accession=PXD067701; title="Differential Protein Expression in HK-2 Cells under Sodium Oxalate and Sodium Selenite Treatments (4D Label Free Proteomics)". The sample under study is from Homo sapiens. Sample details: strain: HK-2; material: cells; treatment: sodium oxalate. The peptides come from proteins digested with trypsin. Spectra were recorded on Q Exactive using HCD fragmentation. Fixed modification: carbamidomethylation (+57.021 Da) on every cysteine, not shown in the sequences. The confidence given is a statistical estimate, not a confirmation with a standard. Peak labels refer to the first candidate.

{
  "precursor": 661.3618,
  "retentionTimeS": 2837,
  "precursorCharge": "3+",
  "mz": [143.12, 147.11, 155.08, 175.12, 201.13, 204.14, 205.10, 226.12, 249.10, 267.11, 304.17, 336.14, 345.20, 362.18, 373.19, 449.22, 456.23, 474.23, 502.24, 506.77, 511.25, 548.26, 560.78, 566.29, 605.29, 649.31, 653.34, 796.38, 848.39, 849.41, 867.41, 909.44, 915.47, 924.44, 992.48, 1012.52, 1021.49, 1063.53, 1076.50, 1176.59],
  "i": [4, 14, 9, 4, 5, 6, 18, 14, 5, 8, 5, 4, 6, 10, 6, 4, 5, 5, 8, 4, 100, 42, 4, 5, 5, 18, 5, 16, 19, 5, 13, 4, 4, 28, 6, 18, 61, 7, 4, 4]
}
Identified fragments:
1012.52  y10
147.11  y1
267.11  b2
204.14  y2
249.10  b2-18
449.22  b4-18
506.77  y10^2
915.47  y9
336.14  b3-18
Plausible peptides: {"EHSIVYLKPSYAFGSVGK": "very likely"}
Formula: C93H140N22O26 | Calculated monoisotopic mass: 1981.0309 Da | Error: +16.5 ppm | Share of listed intensity explained: 13% | Protein: Peptidyl-prolyl cis-trans isomerase FKBP4 (FKBP4, Q02790) | Species: Homo sapiens | Precursor neutral mass: 1981.064 Da | Termini: one end was not made by the enzyme | Order not shown by the fragments: E1-H2, S3-K8, S10-V16